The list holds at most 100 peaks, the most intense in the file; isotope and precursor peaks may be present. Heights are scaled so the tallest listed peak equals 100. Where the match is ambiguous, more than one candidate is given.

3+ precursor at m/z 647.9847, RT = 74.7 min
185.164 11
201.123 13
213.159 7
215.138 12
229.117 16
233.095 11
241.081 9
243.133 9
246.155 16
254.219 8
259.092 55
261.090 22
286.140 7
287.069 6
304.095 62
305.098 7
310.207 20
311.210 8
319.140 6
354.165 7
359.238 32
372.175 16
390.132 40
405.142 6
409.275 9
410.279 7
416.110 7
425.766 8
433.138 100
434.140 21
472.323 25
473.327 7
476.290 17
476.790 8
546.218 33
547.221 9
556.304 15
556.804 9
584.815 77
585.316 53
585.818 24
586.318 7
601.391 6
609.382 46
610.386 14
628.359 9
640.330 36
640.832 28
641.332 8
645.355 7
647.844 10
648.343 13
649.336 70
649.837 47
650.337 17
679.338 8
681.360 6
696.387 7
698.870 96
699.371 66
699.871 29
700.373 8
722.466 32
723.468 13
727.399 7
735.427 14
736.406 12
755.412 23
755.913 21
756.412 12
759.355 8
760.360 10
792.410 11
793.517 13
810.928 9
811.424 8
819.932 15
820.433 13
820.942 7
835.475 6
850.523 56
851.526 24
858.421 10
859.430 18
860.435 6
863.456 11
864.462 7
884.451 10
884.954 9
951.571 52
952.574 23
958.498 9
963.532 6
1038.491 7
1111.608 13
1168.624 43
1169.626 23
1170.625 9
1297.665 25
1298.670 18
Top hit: (carb)-MEEIVEGC(cam)TGALHILAR
How sure: confident, 99%
Mods: carbamylation on the N-terminus and carbamidomethylation on C8
Precursor mass error: -6.5 ppm
Fragment annotation:
m/z 185.164: int IV-CO
m/z 201.123: int VE-CO
m/z 213.159: int IV
m/z 215.138: int EI-CO
m/z 229.117: int VE
m/z 241.081: int EE-H2O
m/z 243.133: int EI
m/z 246.155: y2
m/z 259.092: int EE
m/z 286.140: int VEG
m/z 304.095: b2
m/z 305.098: b2 isotope
m/z 354.165: int EEI-H2O
m/z 359.238: y3
m/z 372.175: int EEI
m/z 405.142: a3
m/z 425.766: y8^2+
m/z 433.138: b3
m/z 434.140: b3 isotope
m/z 472.323: y4
m/z 473.327: y4 isotope
m/z 476.290: y9^2+
m/z 476.790: y9^2+ isotope
m/z 546.218: b4
m/z 547.221: b4 isotope
m/z 556.304: y10^2+
m/z 556.804: y10^2+ isotope
m/z 584.815: y11^2+
m/z 585.316: y11^2+ isotope
m/z 585.818: y11^2+ 2nd isotope
m/z 586.318: y11^2+ 3rd isotope
m/z 609.382: y5
m/z 610.386: y5 isotope
m/z 640.330: y12-H2O^2+
m/z 640.832: y12-H2O^2+ isotope
m/z 641.332: y12-H2O^2+ 2nd isotope
m/z 698.870: y13^2+
m/z 699.371: y13^2+ isotope
m/z 699.871: y13^2+ 2nd isotope
m/z 700.373: y13^2+ 3rd isotope
m/z 722.466: y6
m/z 723.468: y6 isotope
m/z 755.412: y14^2+
m/z 755.913: y14^2+ isotope
m/z 756.412: y14^2+ 2nd isotope
m/z 810.928: y15-H2O^2+
m/z 811.424: y15-H2O^2+ isotope
m/z 819.932: y15^2+
m/z 820.433: y15^2+ isotope
m/z 820.942: y15^2+ 2nd isotope
m/z 850.523: y8
m/z 851.526: y8 isotope
m/z 884.451: y16^2+
m/z 884.954: y16^2+ isotope
m/z 951.571: y9
m/z 952.574: y9 isotope
m/z 1111.608: y10
m/z 1168.624: y11
m/z 1169.626: y11 isotope
m/z 1170.625: y11 2nd isotope
m/z 1297.665: y12
m/z 1298.670: y12 isotope

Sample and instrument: Species: Homo sapiens. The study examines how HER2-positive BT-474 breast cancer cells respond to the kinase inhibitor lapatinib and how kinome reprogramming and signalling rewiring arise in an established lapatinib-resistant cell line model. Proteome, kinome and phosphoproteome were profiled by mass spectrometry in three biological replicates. Recorded for this sample: strain: BT-474; material: cultured breast cancer cells; extract: full proteome, hydrophilic strong anion exchange fractionation; fraction: 13. Proteins were proteolysed with trypsin. The experiment used HCD for fragmentation.